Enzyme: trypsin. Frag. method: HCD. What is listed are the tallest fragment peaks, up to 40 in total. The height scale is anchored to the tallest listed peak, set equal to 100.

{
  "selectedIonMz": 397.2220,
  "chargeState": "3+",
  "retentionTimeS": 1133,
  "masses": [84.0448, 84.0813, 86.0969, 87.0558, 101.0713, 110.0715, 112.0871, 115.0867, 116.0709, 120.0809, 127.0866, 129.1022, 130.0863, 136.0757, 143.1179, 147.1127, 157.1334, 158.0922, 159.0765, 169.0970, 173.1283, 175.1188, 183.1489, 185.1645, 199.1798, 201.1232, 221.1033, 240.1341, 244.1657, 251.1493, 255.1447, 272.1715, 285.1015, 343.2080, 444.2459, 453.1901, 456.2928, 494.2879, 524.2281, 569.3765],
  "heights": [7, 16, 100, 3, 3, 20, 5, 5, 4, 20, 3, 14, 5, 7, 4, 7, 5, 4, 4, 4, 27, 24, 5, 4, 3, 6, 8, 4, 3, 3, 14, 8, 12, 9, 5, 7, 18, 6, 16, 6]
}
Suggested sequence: M(+15.99)HPAAPLLAPR
Confidence: confident
Calculated monoisotopic mass: 1188.6437 Da | Intensity explained: 61% | Neutral mass: 1188.644 Da
Fragment ions: 175.12 y1; 272.17 y2; 343.21 y3; 456.29 y4; 569.38 y5; 285.10 b2; 453.19 b4; 524.23 b5; 158.09 y1-NH3; 255.14 y2-NH3; 221.10 b2-CH4SO; 169.10 int. PA; 240.13 int. PAA; 86.10 immonium L/I; 110.07 immonium H; 112.09 immonium R-NH3